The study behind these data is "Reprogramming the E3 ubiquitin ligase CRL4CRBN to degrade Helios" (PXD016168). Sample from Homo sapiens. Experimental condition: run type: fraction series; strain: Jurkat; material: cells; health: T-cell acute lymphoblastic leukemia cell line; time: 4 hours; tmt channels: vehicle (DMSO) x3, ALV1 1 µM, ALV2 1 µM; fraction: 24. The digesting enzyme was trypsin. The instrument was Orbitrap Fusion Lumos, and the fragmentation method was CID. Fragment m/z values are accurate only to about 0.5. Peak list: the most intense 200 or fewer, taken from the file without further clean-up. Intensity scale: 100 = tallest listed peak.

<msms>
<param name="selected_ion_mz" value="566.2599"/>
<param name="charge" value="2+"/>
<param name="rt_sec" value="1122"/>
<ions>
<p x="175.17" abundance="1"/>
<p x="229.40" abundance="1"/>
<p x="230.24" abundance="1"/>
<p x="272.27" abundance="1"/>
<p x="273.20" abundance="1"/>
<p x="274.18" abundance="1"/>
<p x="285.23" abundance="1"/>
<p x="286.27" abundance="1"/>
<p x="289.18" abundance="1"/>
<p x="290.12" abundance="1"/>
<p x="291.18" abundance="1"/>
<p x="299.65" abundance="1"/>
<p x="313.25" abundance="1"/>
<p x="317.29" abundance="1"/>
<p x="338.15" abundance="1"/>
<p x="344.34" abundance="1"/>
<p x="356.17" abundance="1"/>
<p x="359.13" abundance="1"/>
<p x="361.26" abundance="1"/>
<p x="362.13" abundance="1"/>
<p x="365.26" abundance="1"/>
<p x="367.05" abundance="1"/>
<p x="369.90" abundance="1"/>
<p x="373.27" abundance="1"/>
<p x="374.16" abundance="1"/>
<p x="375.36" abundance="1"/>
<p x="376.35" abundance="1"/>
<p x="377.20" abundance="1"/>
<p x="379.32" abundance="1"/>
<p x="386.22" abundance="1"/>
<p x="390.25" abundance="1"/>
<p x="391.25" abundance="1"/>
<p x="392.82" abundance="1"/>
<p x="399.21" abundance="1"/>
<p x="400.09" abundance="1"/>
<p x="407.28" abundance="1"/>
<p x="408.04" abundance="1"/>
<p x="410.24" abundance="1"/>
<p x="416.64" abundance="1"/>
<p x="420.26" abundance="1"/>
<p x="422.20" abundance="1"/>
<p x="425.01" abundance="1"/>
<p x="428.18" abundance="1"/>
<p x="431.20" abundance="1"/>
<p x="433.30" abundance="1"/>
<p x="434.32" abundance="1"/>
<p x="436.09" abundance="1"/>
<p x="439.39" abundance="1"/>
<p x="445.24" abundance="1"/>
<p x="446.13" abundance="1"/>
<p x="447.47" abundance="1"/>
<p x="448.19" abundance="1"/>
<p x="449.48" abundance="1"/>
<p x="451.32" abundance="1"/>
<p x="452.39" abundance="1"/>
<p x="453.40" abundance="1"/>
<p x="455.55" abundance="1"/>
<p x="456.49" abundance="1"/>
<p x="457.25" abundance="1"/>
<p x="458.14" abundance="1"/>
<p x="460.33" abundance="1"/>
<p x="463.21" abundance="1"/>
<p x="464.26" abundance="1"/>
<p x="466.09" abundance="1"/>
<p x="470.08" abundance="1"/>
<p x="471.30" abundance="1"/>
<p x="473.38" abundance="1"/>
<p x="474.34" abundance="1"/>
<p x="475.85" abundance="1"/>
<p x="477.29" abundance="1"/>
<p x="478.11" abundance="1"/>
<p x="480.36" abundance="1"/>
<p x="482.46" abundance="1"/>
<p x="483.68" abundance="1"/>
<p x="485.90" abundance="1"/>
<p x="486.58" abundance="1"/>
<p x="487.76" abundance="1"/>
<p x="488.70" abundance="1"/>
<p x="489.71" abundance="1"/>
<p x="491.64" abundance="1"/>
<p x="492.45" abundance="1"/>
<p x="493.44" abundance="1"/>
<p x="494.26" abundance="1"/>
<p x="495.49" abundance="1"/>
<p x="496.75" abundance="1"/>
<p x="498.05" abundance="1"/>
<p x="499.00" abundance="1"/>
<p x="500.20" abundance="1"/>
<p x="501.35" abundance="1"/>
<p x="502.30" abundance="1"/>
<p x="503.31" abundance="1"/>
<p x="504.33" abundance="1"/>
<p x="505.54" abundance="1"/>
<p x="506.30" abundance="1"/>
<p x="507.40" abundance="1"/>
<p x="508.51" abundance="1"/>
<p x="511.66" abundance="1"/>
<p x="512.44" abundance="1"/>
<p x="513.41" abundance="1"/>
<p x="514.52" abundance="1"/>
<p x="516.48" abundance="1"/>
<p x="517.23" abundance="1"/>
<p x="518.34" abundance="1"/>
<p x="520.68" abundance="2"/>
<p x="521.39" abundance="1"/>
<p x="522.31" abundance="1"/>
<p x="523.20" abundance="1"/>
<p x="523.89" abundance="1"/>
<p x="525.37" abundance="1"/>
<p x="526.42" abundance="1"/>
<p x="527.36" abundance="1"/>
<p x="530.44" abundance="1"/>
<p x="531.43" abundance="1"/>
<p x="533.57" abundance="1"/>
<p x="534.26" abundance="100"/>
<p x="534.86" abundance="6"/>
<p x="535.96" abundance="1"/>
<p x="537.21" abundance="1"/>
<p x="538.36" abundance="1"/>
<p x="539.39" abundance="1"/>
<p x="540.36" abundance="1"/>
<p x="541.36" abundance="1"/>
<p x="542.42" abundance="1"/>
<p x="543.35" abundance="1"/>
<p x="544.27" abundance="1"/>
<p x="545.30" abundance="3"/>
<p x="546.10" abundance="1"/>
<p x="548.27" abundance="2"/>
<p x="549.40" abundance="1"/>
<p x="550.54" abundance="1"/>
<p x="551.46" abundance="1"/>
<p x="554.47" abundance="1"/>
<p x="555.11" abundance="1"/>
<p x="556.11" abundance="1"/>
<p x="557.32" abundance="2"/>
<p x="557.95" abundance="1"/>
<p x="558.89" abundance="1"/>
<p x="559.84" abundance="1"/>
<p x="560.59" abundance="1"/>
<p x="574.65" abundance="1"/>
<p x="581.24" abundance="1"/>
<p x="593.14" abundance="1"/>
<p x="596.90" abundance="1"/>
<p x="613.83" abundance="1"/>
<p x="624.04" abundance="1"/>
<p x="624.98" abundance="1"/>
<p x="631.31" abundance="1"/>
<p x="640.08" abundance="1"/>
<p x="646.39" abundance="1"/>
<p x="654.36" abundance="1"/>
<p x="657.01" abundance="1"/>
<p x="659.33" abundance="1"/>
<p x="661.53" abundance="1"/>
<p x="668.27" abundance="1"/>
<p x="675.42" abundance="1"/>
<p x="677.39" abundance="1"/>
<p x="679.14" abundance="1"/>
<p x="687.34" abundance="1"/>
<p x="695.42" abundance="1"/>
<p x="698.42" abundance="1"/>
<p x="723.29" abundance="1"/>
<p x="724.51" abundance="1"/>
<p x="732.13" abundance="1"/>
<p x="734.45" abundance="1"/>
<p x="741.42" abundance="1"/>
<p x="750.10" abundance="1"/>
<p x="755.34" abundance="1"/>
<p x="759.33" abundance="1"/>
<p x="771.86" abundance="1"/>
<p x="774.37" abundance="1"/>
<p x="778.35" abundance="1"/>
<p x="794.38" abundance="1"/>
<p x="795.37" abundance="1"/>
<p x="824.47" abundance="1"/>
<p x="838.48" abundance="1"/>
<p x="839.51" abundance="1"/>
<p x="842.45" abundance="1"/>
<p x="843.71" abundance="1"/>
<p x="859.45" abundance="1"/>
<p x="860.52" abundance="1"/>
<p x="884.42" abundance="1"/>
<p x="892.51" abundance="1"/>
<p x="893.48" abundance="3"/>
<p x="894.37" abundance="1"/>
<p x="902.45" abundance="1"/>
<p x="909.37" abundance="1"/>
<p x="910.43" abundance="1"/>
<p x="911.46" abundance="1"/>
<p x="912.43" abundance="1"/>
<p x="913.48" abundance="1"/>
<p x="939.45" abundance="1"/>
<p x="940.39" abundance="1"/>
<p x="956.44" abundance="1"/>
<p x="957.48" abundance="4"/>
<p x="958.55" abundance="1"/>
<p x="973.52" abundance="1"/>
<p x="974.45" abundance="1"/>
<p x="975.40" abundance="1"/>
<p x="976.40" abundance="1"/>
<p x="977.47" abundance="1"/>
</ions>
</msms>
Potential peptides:
#1 [+229.1629]-M[+15.9949]GFC[+57.0215]TDR - low, 60%
#2 another sequence or form - low, 40%
Precursor neutral mass: 1130.505 Da
Peak annotations: y4-NH3 534.26, p-H2O^2+ 557.32, b6 957.48, b6 isotope 958.55